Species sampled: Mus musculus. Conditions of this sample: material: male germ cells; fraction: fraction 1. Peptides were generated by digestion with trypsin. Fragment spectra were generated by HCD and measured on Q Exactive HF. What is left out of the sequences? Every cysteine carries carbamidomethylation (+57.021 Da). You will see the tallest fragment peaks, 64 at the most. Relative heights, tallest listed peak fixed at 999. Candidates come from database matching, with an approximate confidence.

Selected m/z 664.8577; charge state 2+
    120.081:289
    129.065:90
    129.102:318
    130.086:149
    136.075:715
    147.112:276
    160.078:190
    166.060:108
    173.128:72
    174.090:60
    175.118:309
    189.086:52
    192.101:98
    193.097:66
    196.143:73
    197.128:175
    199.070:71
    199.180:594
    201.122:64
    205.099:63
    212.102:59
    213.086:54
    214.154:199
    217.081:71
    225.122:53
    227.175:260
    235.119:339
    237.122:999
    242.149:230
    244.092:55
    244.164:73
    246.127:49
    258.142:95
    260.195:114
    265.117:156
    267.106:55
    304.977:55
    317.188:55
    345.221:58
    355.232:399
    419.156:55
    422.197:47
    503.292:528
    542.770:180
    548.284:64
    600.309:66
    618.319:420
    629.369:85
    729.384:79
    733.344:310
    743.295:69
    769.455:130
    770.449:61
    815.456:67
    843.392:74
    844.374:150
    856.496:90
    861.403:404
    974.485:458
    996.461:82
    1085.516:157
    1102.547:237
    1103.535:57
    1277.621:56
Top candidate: LIQIQDN(deam)GTGIR 99%
PTMs: deamidation on N7 | Chemical formula: C56H97N17O20 | Calculated monoisotopic mass: 1327.7096 Da | Share of listed intensity explained: 46% | Cleavages seen: 8 of 11 | Taxon: Mus musculus | Measured neutral mass: 1327.701 Da | Order not fixed by the main ion series: G8-T9, G10-I11
Peak annotations:
mz,ion
175.118,y1
199.180,a2
214.154,internal IQ-CO
227.175,b2
242.149,internal IQ
244.092,internal QD
345.221,y3
355.232,b3
422.197,y8-H2O^2
503.292,y5
542.770,y10-H2O^2
600.309,y6-H2O
618.319,y6
733.344,y7
843.392,y8-H2O
844.374,y8-NH3
861.403,y8
974.485,y9
1085.516,y10-NH3
1102.547,y10